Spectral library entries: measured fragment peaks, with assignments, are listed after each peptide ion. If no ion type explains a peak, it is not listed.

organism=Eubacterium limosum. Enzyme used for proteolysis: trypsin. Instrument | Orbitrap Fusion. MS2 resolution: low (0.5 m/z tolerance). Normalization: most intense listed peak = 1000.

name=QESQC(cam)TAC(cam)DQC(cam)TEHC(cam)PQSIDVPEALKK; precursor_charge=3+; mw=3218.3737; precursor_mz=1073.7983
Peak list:
    456.21(146) b(4)-NH3
    663.12(286) y(12)++
    685.54(628) y(6)
    742.94(158) y(13)++
    784.54(869) y(7)
    785.49(312) y(7) 13C
    787.20(132) b(7)-H2O
    899.57(530) y(8)
    900.50(218) y(8) 13C
    1052.13(271) b(17)-H2O++
    1099.77(137) y(10)
    1128.06(237) y(19)++
    1208.42(1000) b(10)
    1218.72(577) b(20)++
    1243.83(763) y(21)++
    1294.37(913) y(22)++
    1324.84(377) y(12)
    1325.77(207) y(12) 13C
    1374.49(577) y(23)++
    1438.37(179) y(24)++
    1481.94(245) y(25)++
Posterior probability: 0.99

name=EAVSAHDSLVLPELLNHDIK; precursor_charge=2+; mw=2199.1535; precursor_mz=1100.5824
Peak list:
    692.37(127) b(7)-H2O
    710.42(159) b(7)
    797.47(84) b(8)
    892.42(159) b(9)-H2O
    910.47(257) b(9)
    971.18(662) b(18)++
    991.63(254) b(10)-H2O or y(18)-H2O++
    1009.58(559) b(10)
    1010.50(268) b(10) 13C
    1061.65(185) y(9)-NH3
    1078.64(992) y(9)
    1079.62(697) y(9) 13C
    1091.82(1000) precursor-H2O++
    1104.65(114) b(11)-H2O
    1122.67(629) b(11)
    1123.71(280) b(11) 13C
    1191.75(394) y(10)
    1290.80(266) y(11)
    1291.85(185) y(11) 13C
    1490.92(226) y(13)
    1491.98(167) y(13) 13C
    1606.02(76) y(14)
    1808.94(75) b(17)-NH3
Posterior probability: 0.99